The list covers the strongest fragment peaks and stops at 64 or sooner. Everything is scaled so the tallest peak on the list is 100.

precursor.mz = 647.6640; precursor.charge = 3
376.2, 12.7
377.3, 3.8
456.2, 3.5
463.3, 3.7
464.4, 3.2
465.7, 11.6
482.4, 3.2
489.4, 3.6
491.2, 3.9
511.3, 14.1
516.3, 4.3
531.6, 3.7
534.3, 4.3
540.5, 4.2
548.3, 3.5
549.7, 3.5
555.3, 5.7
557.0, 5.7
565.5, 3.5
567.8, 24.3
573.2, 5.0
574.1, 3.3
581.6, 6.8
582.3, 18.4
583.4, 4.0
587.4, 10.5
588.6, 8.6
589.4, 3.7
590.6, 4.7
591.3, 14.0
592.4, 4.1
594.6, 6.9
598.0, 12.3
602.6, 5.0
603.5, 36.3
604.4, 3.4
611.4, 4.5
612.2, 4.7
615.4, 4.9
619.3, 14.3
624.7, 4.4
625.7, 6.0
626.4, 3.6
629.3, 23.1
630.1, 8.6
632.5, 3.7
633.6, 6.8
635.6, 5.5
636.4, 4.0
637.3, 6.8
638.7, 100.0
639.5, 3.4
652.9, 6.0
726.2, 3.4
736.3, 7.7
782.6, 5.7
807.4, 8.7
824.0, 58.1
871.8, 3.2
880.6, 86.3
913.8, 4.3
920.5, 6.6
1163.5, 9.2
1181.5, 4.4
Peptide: (tmt)-DGSTATC(cam)VLAVDNILY
Probability correct: 90%
PTMs: a TMT 6/10/11-plex tag on the N-terminus and carbamidomethylation on C7
Formula: C81[13C]4H138N19[15N]O29S
Monoisotopic mass: 1939.9764 Da
Explained intensity: 39%
From protein: Integrin-linked kinase-associated serine/threonine phosphatase 2C (Ilkap, Q9Z1Z6)
Position in protein: 215-230
Neutral mass: 1939.970 Da
Cleavage: one end was not made by the enzyme
Fragment ions: 637.3 is y5, 736.3 is y6, 807.4 is y7, 920.5 is y8, 489.4 is b3, 511.3 is b8^2+, 567.8 is b9^2+, 603.5 is b10^2+, 824.0 is b14^2+, 880.6 is b15^2+, 619.3 is y5-H2O

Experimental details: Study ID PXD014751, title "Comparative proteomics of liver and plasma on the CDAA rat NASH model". Taxonomy: Rattus norvegicus. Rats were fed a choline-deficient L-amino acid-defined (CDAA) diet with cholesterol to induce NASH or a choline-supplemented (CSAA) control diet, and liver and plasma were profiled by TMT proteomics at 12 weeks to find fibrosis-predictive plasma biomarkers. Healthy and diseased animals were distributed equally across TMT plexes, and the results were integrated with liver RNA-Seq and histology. The sample: strain: Han Wistar (RjHan:WI); time: 12 weeks on diet; diet: CDAA and CSAA animals mixed in one TMT plex. The peptides result from digestion with trypsin. The instrument was Orbitrap Fusion Lumos, and the fragmentation method was CID. Expect fragment mass errors of up to 0.5 m/z.